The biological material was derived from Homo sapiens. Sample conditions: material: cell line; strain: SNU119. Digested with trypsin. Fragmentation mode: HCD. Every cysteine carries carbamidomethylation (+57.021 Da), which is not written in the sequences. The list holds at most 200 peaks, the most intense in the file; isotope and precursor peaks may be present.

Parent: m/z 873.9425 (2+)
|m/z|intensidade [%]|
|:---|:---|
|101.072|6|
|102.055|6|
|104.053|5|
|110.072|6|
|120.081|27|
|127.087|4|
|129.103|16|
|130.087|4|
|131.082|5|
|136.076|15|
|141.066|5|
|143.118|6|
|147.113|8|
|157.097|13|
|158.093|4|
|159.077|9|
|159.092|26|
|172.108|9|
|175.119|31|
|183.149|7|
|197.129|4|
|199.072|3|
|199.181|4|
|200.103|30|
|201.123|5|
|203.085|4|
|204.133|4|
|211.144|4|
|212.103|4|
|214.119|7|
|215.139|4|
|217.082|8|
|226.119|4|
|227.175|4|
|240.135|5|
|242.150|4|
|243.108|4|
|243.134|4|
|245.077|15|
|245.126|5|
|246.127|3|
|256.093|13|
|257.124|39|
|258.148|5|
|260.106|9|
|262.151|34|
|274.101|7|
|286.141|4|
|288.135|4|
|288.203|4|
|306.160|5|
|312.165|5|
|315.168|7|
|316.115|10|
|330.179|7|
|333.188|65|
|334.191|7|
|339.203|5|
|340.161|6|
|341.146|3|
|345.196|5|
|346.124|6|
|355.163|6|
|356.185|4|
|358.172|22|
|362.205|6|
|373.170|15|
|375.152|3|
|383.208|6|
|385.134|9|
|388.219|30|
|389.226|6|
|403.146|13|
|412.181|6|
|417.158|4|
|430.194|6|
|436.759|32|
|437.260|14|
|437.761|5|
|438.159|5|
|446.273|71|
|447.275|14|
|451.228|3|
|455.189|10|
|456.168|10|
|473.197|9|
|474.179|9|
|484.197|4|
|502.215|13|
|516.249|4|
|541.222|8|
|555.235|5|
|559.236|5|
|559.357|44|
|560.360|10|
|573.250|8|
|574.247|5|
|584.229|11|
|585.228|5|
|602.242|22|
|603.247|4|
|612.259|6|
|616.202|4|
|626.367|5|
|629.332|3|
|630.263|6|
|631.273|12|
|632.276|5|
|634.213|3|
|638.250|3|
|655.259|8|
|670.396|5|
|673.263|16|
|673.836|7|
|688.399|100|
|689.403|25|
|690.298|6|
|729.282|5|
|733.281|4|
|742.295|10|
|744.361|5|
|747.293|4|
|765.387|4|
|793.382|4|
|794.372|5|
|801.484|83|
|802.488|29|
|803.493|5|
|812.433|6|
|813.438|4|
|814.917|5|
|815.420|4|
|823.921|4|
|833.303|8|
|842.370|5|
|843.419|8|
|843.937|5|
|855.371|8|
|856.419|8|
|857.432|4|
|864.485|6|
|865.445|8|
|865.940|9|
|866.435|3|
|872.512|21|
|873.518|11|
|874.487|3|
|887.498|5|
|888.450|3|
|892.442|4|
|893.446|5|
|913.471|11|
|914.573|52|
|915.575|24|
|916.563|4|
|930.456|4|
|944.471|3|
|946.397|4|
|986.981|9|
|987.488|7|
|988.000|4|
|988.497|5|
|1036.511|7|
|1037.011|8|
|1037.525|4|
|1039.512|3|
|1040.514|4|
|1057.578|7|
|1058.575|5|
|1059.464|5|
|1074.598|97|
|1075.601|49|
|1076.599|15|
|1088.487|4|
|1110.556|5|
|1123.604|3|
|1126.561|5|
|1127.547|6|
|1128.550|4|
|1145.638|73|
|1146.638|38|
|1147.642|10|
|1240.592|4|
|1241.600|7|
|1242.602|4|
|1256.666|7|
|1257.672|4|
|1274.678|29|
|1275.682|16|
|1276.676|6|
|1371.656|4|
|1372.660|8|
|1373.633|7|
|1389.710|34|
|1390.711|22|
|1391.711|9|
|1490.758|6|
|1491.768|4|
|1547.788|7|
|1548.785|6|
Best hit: (carb)-GVGTDEACLIEILASR (very strong)
Molecular formula: C72H123N21O27S
Calculated mass: 1745.8618 Da
Mass error: +4.9 ppm
Protein's organism: Homo sapiens
Order not shown by the fragments: none
Peak assignments:
imm(E): 102.055
internal-VG-CO: 129.103
internal-GT-CO: 131.082
internal-GT-H2O: 141.066
internal-VG: 157.097
y1-NH3+: 158.093
internal-GT: 159.077
a2+: 172.108
y1+: 175.119
internal-TD-H2O: 199.072
internal-LI-CO: 199.181
b2+: 200.103
internal-IE-CO: 215.139
internal-TD: 217.082
internal-LI: 227.175
internal-IE: 243.134
internal-DE: 245.077
y2-NH3+: 245.126
internal-GTD-H2O: 256.093
b3+: 257.124
y2+: 262.151
internal-GTD: 274.101
internal-DEA: 316.115
a4+: 330.179
y3+: 333.188
y3+ isotope: 334.191
b4-H2O+: 340.161
internal-TDE: 346.124
b4+: 358.172
internal-VGTD: 373.170
internal-GTDE: 403.146
y4+: 446.273
y4+ isotope: 447.275
b5-H2O+: 455.189
b5+: 473.197
internal-CLIE: 516.249
y5+: 559.357
y5+ isotope: 560.360
a6+: 574.247
b6-H2O+: 584.229
b6-H2O+ isotope: 585.228
b6+: 602.242
b6+ isotope: 603.247
y11-NH3++: 629.332
y6+: 688.399
y6+ isotope: 689.403
y14-H2O++: 765.387
y7+: 801.484
y7+ isotope: 802.488
y7+ 2nd isotope: 803.493
y15-H2O++: 814.917
y15-H2O++ isotope: 815.420
y15++: 823.921
b8+: 833.303
y8+: 914.573
y8+ isotope: 915.575
b9+: 946.397
y9-NH3+: 1057.578
y9-NH3+ isotope: 1058.575
y9+: 1074.598
y9+ isotope: 1075.601
y9+ 2nd isotope: 1076.599
y10+: 1145.638
y10+ isotope: 1146.638
y10+ 2nd isotope: 1147.642
y11-H2O+: 1256.666
y11-H2O+ isotope: 1257.672
y11+: 1274.678
y11+ isotope: 1275.682
y11+ 2nd isotope: 1276.676
y12+: 1389.710
y12+ isotope: 1390.711
y12+ 2nd isotope: 1391.711
y13+: 1490.758
y13+ isotope: 1491.768